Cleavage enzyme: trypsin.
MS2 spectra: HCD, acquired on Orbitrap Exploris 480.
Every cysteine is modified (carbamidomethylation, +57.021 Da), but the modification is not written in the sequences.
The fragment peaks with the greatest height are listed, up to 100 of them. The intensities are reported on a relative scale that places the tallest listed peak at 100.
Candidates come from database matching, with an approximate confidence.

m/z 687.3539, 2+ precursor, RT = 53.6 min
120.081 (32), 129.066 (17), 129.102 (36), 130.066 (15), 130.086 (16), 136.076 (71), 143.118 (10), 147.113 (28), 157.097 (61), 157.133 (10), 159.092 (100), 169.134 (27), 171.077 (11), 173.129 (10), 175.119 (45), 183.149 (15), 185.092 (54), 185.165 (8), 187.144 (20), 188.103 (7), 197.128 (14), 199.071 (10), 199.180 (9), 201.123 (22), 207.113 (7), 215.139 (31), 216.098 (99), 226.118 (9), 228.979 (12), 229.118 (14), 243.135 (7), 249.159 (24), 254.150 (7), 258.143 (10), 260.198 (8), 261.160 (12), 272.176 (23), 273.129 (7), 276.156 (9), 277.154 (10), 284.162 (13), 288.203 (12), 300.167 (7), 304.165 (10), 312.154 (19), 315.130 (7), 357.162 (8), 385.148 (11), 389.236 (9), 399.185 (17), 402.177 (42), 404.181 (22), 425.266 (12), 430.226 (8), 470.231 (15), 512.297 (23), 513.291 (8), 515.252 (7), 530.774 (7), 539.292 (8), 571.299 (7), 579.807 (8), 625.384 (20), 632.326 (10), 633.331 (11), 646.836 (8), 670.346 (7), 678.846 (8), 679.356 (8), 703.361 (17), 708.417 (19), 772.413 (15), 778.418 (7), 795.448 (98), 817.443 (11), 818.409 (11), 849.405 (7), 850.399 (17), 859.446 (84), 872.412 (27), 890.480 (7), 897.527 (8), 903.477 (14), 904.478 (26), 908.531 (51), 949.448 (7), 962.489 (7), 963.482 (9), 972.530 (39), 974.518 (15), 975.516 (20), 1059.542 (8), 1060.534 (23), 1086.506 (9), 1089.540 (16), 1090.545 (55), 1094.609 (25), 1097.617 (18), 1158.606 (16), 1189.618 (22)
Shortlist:
1. TNWLSM(ox)LSHLR (confidence 99%)
Modified residues: oxidation on M6 | Calculated monoisotopic mass: 1372.6922 Da | Neutral mass: 1372.693 Da
Identified fragments: y1 at 175.119 | y2 at 288.203 | y3 at 425.266 | y4 at 512.297 | y5 at 625.384 | y6 at 772.413 | y7 at 859.446 | y7 2+ at 430.226 | y8 at 972.530 | y9 at 1158.606 | y9 2+ at 579.807 | b2 at 216.098 | b3 at 402.177 | b8 at 949.448 | b9 at 1086.506 | y6-CH4SO at 708.417 | y7-CH4SO at 795.448 | y8-CH4SO at 908.531 | y9-CH4SO at 1094.609 | y9-NH3 2+ at 571.299 | b2-NH3 at 199.071 | b3-NH3 at 385.148 | a2 at 188.103 | precursor-NH3 2+ at 678.846 | immonium W at 159.092